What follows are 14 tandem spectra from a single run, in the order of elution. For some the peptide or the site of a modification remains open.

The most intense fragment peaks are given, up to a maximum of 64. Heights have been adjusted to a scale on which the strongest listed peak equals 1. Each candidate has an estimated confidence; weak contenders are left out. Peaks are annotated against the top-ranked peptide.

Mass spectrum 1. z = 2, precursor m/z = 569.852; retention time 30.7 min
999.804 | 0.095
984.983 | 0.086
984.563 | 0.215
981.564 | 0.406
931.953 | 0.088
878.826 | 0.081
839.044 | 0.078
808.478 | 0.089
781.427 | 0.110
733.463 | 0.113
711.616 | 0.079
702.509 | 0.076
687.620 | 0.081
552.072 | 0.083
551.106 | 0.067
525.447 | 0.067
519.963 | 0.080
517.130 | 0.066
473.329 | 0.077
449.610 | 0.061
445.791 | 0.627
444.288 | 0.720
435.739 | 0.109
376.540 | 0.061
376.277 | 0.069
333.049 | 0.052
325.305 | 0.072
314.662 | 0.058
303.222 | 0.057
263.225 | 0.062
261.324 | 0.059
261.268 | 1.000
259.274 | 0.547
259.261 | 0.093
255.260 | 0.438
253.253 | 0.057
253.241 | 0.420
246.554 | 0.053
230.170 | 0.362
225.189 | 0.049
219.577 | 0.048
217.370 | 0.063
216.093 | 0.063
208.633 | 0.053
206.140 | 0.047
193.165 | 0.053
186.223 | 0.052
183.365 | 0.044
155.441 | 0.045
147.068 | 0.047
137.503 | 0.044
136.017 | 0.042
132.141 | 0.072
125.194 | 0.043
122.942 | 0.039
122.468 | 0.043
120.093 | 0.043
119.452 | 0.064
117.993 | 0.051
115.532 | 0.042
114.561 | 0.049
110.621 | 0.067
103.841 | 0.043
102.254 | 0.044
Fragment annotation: none
Leading candidate: not identified
Observed mass: 1137.689 Da

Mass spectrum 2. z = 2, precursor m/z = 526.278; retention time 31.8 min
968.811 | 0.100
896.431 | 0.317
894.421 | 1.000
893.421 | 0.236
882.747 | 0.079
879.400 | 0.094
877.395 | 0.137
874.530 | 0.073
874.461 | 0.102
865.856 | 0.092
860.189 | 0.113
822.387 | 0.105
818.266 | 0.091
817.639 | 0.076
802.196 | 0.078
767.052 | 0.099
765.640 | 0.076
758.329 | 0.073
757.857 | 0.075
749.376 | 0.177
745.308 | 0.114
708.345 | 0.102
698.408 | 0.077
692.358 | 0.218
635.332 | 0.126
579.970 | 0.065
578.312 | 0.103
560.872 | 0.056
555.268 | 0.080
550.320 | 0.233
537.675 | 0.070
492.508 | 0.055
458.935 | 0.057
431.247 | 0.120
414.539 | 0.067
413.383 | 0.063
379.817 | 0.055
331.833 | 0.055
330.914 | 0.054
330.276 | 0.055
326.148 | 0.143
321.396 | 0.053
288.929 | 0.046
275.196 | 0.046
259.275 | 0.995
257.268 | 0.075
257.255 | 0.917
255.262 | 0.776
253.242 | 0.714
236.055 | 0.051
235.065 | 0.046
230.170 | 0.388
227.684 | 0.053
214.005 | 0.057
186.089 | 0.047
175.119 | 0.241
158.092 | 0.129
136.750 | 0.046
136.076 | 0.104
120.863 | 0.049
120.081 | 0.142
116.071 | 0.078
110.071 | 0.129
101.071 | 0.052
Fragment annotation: y1 (175.119) | y7 (708.345) | b3 (431.247) | b4 (578.312) | b5 (635.332) | b6 (692.358) | b7 (749.376) | y1-NH3 (158.092) | a4 (550.320) | immonium Q (101.071) | immonium F (120.081) | cleaved tag (230.170)
Leading candidate: (+229.16)-GGSFGGGQR
How sure: strong, 90%
Could also be: -
Calculated monoisotopic mass: 1050.5409 Da
Bond coverage: 7 of 8
Observed mass: 1050.541 Da

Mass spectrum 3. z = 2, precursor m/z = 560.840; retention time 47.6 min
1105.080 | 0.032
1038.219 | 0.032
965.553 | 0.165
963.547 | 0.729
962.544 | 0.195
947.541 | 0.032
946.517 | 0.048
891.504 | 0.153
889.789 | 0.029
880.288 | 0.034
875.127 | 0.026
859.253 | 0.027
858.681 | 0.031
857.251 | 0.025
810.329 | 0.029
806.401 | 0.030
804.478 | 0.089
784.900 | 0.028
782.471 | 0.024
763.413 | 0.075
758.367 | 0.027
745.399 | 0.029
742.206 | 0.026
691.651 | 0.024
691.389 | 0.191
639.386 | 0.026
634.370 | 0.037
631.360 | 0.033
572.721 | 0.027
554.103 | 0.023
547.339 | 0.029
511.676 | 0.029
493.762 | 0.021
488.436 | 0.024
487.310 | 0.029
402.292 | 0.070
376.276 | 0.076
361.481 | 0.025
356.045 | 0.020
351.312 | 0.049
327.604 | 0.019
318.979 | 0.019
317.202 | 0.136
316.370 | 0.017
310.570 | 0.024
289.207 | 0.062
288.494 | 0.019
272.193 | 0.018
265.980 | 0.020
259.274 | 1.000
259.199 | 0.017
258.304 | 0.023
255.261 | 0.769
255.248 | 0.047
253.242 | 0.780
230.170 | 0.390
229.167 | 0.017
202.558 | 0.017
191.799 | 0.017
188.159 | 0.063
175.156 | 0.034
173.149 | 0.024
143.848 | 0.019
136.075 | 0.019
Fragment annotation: y1 (376.276) | y3 (547.339) | y4 (634.370) | y6 (804.478) | b1 (317.202) | b3 (487.310) | b5 (631.360) | b6 (745.399) | a1 (289.207) | cleaved tag (230.170)
Leading candidate: (+229.16)-SGLSGNK(+229.16)
How sure: weak, 50%
Could also be: -
Observed mass: 1119.665 Da

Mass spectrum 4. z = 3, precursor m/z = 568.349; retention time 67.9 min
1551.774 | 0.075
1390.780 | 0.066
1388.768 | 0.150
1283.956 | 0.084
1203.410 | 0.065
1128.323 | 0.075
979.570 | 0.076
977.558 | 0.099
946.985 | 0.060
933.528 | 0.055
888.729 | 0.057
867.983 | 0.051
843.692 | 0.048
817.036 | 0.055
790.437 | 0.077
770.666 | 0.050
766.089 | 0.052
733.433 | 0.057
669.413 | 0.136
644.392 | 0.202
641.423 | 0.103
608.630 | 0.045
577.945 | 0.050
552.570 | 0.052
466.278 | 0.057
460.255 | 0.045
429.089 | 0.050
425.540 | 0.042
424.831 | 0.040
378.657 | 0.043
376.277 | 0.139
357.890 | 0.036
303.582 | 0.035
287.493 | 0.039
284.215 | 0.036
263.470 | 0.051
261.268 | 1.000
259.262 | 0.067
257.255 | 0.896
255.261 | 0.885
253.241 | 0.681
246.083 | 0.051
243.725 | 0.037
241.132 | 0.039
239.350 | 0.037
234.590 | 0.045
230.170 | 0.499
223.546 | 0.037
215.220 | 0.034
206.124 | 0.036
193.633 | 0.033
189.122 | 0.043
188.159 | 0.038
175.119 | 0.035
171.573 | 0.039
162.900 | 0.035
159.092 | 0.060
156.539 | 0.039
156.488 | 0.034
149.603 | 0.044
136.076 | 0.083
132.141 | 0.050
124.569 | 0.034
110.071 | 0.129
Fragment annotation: none
Leading candidate: no peptide assigned
Observed mass: 1702.025 Da

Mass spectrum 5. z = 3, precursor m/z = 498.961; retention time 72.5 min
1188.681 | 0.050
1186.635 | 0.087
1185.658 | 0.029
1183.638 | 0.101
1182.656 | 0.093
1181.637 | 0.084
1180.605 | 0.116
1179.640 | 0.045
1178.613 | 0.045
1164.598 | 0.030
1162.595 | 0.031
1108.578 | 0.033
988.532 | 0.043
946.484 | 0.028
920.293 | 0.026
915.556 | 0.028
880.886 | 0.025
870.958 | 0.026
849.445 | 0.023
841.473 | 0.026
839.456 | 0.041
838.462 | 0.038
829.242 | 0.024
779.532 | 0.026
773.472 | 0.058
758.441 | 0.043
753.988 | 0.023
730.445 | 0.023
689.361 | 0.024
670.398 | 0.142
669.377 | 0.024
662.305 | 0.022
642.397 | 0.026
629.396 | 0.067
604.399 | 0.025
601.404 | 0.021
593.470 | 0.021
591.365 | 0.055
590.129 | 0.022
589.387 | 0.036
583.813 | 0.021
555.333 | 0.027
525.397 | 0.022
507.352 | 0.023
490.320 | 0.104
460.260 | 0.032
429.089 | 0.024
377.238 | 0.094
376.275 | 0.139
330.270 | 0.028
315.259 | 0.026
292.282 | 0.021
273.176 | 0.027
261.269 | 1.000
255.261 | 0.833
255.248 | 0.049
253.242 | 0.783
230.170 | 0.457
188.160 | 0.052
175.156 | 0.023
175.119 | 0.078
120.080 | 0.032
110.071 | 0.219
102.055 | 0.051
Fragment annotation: y1 (376.275) | y3 (591.365) | y5 (849.445) | b1 (377.238) | b2 (490.320) | b3-NH3 (629.396) | b4-NH3 (758.441) | b6-NH3 (988.532) | immonium E (102.055) | immonium F (120.080) | cleaved tag (230.170)
Leading candidate: (+229.16)-FLREETNK(+229.16)
How sure: moderate, 70%
Could also be: -
Observed mass: 1493.861 Da

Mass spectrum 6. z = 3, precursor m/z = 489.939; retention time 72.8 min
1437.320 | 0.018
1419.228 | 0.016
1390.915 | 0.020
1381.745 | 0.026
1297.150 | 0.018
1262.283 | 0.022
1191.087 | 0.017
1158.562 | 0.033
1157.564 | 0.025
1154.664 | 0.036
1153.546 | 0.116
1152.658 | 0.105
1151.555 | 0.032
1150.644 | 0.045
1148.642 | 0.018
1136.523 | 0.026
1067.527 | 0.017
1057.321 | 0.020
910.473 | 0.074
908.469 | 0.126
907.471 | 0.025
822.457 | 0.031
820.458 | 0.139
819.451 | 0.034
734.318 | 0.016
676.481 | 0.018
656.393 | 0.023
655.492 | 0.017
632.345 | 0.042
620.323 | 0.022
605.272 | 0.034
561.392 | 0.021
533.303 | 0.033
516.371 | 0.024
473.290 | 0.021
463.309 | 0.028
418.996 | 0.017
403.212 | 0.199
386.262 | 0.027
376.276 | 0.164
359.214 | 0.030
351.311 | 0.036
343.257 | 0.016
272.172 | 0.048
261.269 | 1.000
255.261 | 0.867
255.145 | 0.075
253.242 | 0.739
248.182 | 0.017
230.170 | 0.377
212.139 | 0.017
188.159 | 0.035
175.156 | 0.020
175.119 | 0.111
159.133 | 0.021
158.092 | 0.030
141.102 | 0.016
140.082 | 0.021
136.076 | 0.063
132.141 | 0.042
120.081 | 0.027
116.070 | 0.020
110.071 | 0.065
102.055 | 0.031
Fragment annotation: y1 (175.119) | y2 (272.172) | y3 (403.212) | y5 (605.272) | y6 (734.318) | b5²⁺ (533.303) | y1-NH3 (158.092) | y2-NH3 (255.145) | immonium E (102.055) | immonium F (120.081) | cleaved tag (230.170)
Leading candidate: (+229.16)-FK(+229.16)ESDMPR
How sure: strong, 90%
Could also be: -
Calculated monoisotopic mass: 1466.7957 Da
Bond coverage: 5 of 7
Observed mass: 1466.795 Da

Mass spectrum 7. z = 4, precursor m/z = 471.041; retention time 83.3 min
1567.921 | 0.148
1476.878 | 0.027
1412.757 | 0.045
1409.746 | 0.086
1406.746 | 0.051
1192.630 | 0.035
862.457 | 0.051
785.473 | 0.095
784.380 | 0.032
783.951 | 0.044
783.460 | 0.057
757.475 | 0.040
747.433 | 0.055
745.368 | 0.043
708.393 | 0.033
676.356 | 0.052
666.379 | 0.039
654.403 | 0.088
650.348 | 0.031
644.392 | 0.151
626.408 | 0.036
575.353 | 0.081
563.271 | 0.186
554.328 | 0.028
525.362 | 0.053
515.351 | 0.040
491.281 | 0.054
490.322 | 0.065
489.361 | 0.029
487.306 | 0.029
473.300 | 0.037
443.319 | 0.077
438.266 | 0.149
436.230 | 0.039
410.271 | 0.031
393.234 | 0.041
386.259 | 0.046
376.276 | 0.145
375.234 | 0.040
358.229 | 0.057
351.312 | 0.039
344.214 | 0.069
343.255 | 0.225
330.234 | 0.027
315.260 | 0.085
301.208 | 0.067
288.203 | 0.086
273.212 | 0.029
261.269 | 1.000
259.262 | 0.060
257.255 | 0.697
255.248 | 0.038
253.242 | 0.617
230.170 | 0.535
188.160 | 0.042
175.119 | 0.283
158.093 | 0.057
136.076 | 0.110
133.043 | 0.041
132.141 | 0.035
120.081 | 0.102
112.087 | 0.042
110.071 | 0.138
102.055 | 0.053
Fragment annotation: y1 (175.119) | b1 (393.234) | b5²⁺ (554.328) | y1-NH3 (158.093) | y2-NH3 (515.351) | y3-NH3 (644.392) | y4-NH3 (757.475) | b7-H2O²⁺ (666.379) | immonium E (102.055) | immonium R-NH3 (112.087) | immonium Y (136.076) | cleaved tag (230.170)
Leading candidate: (+229.16)-YK(+229.16)DELIEK(+229.16)R
How sure: weak, 60%
Could also be: -
Observed mass: 1880.135 Da

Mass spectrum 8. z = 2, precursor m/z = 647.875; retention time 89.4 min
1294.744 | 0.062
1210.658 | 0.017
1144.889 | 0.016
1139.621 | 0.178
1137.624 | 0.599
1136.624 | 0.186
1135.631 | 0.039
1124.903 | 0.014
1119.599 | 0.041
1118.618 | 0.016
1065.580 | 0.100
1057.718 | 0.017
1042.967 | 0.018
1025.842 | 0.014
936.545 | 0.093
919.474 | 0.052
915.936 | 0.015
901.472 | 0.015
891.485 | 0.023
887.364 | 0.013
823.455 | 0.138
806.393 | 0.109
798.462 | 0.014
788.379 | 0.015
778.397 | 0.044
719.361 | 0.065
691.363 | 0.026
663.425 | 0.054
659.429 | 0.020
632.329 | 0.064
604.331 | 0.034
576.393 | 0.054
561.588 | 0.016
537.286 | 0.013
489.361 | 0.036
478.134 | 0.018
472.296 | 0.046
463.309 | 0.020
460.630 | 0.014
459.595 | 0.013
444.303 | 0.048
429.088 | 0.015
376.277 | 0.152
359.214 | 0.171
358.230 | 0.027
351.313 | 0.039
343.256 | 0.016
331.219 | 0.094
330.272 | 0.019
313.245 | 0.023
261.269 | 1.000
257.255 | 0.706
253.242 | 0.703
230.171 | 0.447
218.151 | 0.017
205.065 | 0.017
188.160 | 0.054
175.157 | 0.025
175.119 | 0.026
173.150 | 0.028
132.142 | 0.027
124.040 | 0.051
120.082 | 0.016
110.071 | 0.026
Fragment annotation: y1 (376.277) | y2 (489.361) | y3 (576.393) | y4 (663.425) | y5 (823.455) | y6 (936.545) | b1 (359.214) | b2 (472.296) | b3 (632.329) | b4 (719.361) | b5 (806.393) | b6 (919.474) | b5-H2O (788.379) | b6-H2O (901.472) | a1 (331.219) | a2 (444.303) | a3 (604.331) | a4 (691.363) | a5 (778.397) | a6 (891.485) | parent (1294.744) | cleaved tag (230.171)
Leading candidate: (+229.16)-ELC(+57.02)SSLK(+229.16)
How sure: strong, 90%
Could also be: -
Calculated monoisotopic mass: 1293.7368 Da
Bond coverage: 6 of 6
Observed mass: 1293.735 Da

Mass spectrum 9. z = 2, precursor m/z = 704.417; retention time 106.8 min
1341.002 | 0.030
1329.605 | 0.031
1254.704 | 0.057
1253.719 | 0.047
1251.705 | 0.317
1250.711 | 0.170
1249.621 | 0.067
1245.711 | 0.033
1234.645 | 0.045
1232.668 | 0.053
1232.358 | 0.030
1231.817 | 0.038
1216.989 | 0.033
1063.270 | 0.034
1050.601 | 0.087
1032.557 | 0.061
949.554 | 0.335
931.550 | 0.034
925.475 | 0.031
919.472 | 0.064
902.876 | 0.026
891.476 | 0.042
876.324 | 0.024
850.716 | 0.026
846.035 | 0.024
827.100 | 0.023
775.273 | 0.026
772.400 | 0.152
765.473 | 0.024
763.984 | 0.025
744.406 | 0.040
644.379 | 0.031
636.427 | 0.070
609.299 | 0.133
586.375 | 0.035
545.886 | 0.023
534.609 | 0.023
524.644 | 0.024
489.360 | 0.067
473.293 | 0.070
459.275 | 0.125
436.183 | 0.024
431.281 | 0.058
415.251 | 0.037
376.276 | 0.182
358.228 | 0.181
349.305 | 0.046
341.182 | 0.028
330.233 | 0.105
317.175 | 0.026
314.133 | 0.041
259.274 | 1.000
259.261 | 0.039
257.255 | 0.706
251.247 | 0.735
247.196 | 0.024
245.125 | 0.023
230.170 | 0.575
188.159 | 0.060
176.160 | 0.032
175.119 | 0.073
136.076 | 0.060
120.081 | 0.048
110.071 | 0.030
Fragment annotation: y1 (376.276) | y2 (489.360) | y3 (636.427) | y4 (765.473) | y6 (949.554) | y7 (1050.601) | b1 (358.228) | b2 (459.275) | b5 (772.400) | b6 (919.472) | b7 (1032.557) | y6-H2O (931.550) | a1 (330.233) | a2 (431.281) | a5 (744.406) | a6 (891.476) | int. PSE (314.133) | immonium F (120.081) | cleaved tag (230.170)
Leading candidate: (+229.16)-QTPSEFLK(+229.16)
How sure: strong, 85%
Could also be: -
Calculated monoisotopic mass: 1406.8175 Da
Bond coverage: 6 of 7
Observed mass: 1406.819 Da

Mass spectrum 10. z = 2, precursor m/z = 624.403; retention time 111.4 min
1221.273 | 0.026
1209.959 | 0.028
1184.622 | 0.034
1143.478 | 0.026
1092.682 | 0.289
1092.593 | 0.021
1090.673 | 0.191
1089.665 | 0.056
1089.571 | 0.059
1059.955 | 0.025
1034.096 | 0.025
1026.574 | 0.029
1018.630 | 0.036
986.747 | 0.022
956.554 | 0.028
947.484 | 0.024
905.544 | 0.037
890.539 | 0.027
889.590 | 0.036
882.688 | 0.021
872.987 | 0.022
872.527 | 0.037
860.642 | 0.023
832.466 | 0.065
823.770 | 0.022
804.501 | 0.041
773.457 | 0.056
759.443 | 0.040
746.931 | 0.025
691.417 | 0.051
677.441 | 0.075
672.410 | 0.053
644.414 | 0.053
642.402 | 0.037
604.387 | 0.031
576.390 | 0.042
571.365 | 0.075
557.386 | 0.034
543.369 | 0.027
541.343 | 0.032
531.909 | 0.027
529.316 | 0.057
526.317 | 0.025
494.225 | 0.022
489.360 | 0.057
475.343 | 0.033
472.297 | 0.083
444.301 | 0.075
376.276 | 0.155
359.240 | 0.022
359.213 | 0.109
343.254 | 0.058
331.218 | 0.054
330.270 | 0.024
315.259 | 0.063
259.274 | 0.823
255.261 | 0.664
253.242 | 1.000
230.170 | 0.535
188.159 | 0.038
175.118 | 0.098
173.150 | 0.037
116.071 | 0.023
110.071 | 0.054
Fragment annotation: y1 (376.276) | y2 (489.360) | y3 (576.390) | y4 (691.417) | y5 (804.501) | b1 (331.218) | b2 (444.301) | b3 (557.386) | b4 (672.410) | b5 (759.443) | b6 (872.527) | a4 (644.414) | cleaved tag (230.170)
Leading candidate: (+229.16)-TIIDSLK(+229.16)
How sure: moderate, 75%
Could also be: (+229.16)-ELVTSLK(+229.16) (very weak, 5%)
The fragments do not clearly separate these candidates.
Observed mass: 1246.791 Da

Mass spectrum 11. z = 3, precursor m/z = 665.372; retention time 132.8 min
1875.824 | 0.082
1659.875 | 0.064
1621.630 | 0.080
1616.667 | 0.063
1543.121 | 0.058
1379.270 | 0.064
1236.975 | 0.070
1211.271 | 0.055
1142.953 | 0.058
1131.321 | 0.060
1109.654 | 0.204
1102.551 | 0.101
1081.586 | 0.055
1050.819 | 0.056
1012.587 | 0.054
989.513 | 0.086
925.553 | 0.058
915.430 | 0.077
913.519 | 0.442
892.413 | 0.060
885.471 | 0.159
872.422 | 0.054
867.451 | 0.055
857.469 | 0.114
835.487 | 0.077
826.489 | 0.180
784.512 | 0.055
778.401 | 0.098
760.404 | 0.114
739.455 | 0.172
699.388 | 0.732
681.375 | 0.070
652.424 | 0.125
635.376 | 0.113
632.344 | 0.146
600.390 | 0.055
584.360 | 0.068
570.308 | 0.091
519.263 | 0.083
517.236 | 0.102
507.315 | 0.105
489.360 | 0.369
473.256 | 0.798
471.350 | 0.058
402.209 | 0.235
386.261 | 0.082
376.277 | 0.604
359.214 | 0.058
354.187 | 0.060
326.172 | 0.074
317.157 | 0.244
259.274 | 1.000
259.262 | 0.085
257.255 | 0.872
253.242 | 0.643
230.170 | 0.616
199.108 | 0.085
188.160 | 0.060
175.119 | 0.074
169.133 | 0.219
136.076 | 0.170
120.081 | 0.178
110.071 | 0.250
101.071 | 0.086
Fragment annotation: y1 (376.277) | y2 (507.315) | y3 (635.376) | y5 (835.487) | b3 (519.263) | b4 (632.344) | b5 (760.404) | b7 (989.513) | immonium Q (101.071) | cleaved tag (230.170)
Leading candidate: (+229.16)-DSSIQTQVASLQMK(+229.16)
How sure: strong, 90%
Could also be: -
Calculated monoisotopic mass: 1993.0920 Da
Bond coverage: 8 of 13
Observed mass: 1993.094 Da

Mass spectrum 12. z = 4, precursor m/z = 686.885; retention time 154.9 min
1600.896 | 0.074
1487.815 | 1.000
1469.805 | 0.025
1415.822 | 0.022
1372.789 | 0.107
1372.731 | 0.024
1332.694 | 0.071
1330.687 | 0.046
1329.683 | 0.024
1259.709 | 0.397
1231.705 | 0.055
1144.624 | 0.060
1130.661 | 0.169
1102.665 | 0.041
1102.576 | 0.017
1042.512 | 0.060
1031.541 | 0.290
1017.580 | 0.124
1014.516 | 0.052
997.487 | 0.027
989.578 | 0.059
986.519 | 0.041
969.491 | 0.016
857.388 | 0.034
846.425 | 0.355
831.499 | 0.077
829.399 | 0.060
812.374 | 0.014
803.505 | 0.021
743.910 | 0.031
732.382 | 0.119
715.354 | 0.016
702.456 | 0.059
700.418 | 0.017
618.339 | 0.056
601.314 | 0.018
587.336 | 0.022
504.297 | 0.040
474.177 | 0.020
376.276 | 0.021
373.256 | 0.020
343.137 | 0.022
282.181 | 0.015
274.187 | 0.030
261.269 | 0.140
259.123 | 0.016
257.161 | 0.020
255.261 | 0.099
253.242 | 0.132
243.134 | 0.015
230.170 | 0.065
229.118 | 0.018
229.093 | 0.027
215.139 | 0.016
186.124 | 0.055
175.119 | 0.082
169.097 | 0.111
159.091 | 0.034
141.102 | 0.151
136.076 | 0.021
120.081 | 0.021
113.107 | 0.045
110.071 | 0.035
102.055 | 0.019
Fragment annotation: y1 (175.119) | y8 (1130.661) | y10 (1372.789) | y11 (1487.815) | y12 (1600.896) | b7 (1031.541) | b8 (1144.624) | b10 (1372.731) | y11-H2O (1469.805) | b7-NH3 (1014.516) | immonium E (102.055) | cleaved tag (230.170)
Leading candidate: (+229.16)-ERETTGQLLDELGK(+229.16)ELGELR
How sure: weak, 60%
Could also be: -
Observed mass: 2743.511 Da

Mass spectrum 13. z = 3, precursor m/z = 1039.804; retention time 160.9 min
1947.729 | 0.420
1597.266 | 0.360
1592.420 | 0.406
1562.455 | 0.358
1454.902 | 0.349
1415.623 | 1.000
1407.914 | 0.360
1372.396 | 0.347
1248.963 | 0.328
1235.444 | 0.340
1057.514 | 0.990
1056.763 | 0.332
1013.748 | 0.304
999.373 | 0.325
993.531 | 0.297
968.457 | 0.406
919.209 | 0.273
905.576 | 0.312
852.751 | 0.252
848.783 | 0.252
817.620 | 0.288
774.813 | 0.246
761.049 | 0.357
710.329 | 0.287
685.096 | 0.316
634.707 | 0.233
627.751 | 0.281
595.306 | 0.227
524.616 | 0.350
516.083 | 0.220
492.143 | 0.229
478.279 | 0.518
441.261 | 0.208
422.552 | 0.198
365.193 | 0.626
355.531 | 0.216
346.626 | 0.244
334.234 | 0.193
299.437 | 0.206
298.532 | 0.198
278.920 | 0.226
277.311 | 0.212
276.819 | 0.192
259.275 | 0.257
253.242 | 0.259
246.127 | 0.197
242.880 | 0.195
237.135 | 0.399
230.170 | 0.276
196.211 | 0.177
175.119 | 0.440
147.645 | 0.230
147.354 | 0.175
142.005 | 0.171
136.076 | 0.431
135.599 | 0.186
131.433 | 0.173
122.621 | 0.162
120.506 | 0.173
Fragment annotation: none
Leading candidate: none found
Observed mass: 3116.390 Da

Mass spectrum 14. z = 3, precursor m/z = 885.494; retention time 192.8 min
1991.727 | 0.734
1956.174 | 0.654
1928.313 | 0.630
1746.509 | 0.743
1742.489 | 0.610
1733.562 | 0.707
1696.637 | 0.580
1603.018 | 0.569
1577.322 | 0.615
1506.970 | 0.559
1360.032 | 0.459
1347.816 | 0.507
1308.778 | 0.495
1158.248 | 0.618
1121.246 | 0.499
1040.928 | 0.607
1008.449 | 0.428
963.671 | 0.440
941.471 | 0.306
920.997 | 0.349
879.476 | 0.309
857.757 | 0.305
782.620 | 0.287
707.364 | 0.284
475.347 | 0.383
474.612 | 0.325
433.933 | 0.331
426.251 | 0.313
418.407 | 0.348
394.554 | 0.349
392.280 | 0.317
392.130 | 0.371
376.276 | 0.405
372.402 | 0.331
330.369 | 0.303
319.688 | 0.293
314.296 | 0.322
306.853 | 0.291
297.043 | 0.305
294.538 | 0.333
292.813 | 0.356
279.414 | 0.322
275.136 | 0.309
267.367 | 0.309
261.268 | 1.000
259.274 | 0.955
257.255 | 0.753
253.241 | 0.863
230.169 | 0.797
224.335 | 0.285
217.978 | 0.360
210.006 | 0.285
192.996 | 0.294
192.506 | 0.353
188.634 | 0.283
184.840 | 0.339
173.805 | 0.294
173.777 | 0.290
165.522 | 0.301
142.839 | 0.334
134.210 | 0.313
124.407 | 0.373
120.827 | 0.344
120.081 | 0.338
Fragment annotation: none
Leading candidate: unknown
Observed mass: 2653.460 Da

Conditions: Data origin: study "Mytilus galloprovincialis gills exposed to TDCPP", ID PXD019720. Biological source: Mytilus galloprovincialis. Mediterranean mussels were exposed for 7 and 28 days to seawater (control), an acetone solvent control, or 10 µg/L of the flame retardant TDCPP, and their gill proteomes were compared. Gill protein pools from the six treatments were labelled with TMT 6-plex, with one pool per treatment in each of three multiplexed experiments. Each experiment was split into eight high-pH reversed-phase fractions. Conditions of this sample: run type: fraction series; material: gills; mixed conditions: control, solvent control (acetone) and TDCPP 10 µg/L at 7 and 28 days; extract: high pH reversed-phase peptide fraction; fraction: fraction 5. Digestion enzyme: trypsin. MS/MS acquired on LTQ Orbitrap Elite.